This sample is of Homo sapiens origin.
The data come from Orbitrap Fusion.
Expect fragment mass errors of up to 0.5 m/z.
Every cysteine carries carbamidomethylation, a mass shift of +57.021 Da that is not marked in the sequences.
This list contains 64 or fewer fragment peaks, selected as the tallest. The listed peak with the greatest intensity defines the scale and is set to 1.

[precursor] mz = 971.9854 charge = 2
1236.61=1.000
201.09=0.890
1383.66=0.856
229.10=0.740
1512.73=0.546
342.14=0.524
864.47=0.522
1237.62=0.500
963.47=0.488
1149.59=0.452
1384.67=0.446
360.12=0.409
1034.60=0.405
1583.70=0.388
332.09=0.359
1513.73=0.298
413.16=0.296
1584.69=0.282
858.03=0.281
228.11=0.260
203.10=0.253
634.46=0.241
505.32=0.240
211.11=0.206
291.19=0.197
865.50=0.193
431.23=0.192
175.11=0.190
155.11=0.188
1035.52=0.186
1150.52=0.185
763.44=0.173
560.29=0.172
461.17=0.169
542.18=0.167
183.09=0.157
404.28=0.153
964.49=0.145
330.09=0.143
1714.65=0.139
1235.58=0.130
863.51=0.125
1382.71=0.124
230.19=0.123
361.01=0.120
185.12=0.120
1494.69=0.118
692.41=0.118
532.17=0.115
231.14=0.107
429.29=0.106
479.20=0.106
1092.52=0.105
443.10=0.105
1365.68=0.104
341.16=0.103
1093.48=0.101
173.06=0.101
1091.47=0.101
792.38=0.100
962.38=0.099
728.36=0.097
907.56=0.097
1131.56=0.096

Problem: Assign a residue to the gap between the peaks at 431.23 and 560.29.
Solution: The distance between the peaks is 129.06, which fits the residue mass of glutamate (E), 129.04.

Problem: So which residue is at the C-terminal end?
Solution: Lysine [K].

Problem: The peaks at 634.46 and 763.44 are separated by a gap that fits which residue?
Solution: The two peaks differ by 128.98; this matches glutamate (E), residue mass 129.04.

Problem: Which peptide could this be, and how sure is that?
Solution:
- EVMAEFSDAVTEETLK[Label:13C(6)15N(2)]K[Label:13C(6)15N(2)]: 0.99

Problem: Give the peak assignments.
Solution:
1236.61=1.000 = y11
201.09=0.890 = a2
1383.66=0.856 = y12
229.10=0.740 = b2
1512.73=0.546 = y13
342.14=0.524 = b3-H2O
864.47=0.522 = y7
1237.62=0.500 = y11 13C
963.47=0.488 = ?
1149.59=0.452 = y10
1384.67=0.446 = y12 13C
360.12=0.409 = b3
1034.60=0.405 = y9
1583.70=0.388 = y14
332.09=0.359 = a3
1513.73=0.298 = y13 13C
413.16=0.296 = b4-H2O
1584.69=0.282 = y14 13C
858.03=0.281 = y15 2+
228.11=0.260 = ?
203.10=0.253 = ?
634.46=0.241 = y5
505.32=0.240 = y4
211.11=0.206 = b2-H2O
291.19=0.197 = y2
865.50=0.193 = y7 13C
431.23=0.192 = b4
175.11=0.190 = ?
155.11=0.188 = y1
1035.52=0.186 = y9 13C
1150.52=0.185 = y10 13C
763.44=0.173 = y6
560.29=0.172 = b5
461.17=0.169 = ?
542.18=0.167 = b5-H2O
183.09=0.157 = ?
404.28=0.153 = y3
964.49=0.145 = ?
330.09=0.143 = ?
1714.65=0.139 = ?
1235.58=0.130 = ?
863.51=0.125 = ?
1382.71=0.124 = ?
230.19=0.123 = ?
361.01=0.120 = b3 13C
185.12=0.120 = ?
1494.69=0.118 = y13-H2O
692.41=0.118 = y12 2+
532.17=0.115 = a5
231.14=0.107 = ?
429.29=0.106 = ?
479.20=0.106 = ?
1092.52=0.105 = ?
443.10=0.105 = ?
1365.68=0.104 = y12-H2O
341.16=0.103 = ?
1093.48=0.101 = ?
173.06=0.101 = ?
1091.47=0.101 = ?
792.38=0.100 = y14 2+
962.38=0.099 = b9-H2O
728.36=0.097 = ?
907.56=0.097 = y16 2+
1131.56=0.096 = y10-H2O

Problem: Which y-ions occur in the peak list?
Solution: y1, y2, y3, y4, y5, y6, y7, y9, y10, y11, y12, y13, y14, y15 and y16.

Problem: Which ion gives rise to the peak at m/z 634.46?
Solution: The ion y5 gives the peak at m/z 634.46; it corresponds to the last 5 residues (ETLKK), charge 1+.

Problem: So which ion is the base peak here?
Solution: That peak, m/z 1236.61, is y11: the last 11 residues (SDAVTEETLKK), charge 1+.

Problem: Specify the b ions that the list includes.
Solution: b2, b3, b4 and b5.